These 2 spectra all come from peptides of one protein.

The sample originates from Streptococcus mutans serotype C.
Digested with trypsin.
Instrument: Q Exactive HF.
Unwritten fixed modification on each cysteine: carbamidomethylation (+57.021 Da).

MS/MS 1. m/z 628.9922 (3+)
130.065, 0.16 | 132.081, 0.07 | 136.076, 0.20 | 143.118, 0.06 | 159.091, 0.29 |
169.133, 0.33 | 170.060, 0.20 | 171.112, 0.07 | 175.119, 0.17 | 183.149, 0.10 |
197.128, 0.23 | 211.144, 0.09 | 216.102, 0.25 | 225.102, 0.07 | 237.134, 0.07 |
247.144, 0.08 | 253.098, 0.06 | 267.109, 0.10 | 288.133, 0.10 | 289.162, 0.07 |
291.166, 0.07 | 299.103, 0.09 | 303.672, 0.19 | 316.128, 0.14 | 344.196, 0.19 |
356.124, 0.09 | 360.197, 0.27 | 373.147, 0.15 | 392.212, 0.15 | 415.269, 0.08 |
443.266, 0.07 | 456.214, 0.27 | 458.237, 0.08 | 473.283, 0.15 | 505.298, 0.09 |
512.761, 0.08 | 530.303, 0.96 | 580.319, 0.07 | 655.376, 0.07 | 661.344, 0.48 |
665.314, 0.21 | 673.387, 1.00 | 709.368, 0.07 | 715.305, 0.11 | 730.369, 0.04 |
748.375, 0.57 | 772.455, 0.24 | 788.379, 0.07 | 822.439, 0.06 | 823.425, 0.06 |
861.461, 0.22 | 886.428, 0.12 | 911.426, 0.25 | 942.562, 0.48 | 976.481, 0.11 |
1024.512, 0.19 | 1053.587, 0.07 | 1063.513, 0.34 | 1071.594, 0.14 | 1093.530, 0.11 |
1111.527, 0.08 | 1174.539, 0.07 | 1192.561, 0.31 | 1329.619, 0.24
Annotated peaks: 175.119 y1 +R; 289.162 y2 +N; 360.197 y3 +A; 473.283 y4 +L; 530.303 y5 +G; 661.344 y6 +M; 748.375 y7 +S; 861.461 y8 +L; 976.481 y9 +D; 1063.513 y10 +S; 1192.561 y11 +E; 1329.619 y12 +H; 665.314 y12 2+; 788.379 y14 2+ +FV; 886.428 y16 2+ +PV; 211.144 b2 +IP; 822.439 b7; 1024.512 b9 +SD; 512.761 b9 2+; 730.369 y7-H2O; 1174.539 y11-H2O; 183.149 a2; 143.118 internal GL-CO; 169.133 internal PV-CO; 171.112 internal GL; 197.128 internal PV; 237.134 internal VH; 247.144 internal VF; 267.109 internal HE; 344.196 internal PVF; 443.266 internal PVFV; 580.319 internal PVFVH; 709.368 internal PVFVHE
Sequence: IPVFVHESDLSMGLANR
ID confidence: near certain, 99%

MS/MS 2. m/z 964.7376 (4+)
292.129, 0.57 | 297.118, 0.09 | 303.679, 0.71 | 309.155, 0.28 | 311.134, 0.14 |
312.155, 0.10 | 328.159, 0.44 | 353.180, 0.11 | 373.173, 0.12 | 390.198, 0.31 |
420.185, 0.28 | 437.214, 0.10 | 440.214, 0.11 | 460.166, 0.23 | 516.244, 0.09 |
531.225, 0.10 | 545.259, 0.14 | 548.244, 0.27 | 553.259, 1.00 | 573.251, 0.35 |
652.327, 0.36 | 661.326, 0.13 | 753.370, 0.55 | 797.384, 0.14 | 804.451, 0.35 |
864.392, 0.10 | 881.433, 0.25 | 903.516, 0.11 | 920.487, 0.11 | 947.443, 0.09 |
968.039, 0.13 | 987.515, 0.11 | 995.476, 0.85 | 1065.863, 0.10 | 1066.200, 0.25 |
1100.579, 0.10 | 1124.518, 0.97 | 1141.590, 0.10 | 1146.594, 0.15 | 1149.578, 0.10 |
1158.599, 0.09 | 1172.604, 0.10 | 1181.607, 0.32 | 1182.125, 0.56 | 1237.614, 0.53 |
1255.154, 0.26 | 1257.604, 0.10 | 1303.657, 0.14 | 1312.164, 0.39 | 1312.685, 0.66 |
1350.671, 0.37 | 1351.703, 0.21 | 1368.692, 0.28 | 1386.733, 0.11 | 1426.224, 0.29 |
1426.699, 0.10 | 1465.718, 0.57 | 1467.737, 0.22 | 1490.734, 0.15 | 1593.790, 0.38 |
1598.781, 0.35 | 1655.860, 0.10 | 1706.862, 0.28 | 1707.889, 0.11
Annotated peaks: 390.198 y3 +QDK; 553.259 y4 +Y; 652.327 y5 +V; 753.370 y6 +T; 881.433 y7 +Q; 995.476 y8 +N; 1124.518 y9 +E; 1237.614 y10 +L; 1350.671 y11 +L; 1465.718 y12 +D; 1593.790 y13 +K; 1706.862 y14 +I; 1181.607 y20 2+; 1255.154 y21 2+ +F; 1312.164 y22 2+ +N; 1368.692 y23 2+ +L; 1065.863 y27 3+; 292.129 b3 +GYA; 420.185 b4 +Q; 548.244 b5 +Q; 661.326 b6 +L; 373.173 y3-NH3; 864.392 y7-NH3; 1172.604 y20-H2O 2+; 1303.657 y22-NH3 2+; 531.225 b5-NH3; 328.159 internal AQQ; 460.166 internal SEEN; 1066.200 y27 3+ iso1
Sequence: GYAQQLSEENLNFAELDKVIKDLLENQTVYQDK
ID confidence: near certain, 99%

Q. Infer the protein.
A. UDP-N-acetylglucosamine--N-acetylmuramyl-(pentapeptide) pyrophosphoryl-undecaprenol N-acetylglucosamine transferase (murG, Q8DVE2).

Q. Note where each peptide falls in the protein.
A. IPVFVHESDLSMGLANR (119-135), GYAQQLSEENLNFAELDKVIKDLLENQTVYQDK (301-333).

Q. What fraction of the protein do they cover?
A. Residue count: 50 covered of 361 total (14%).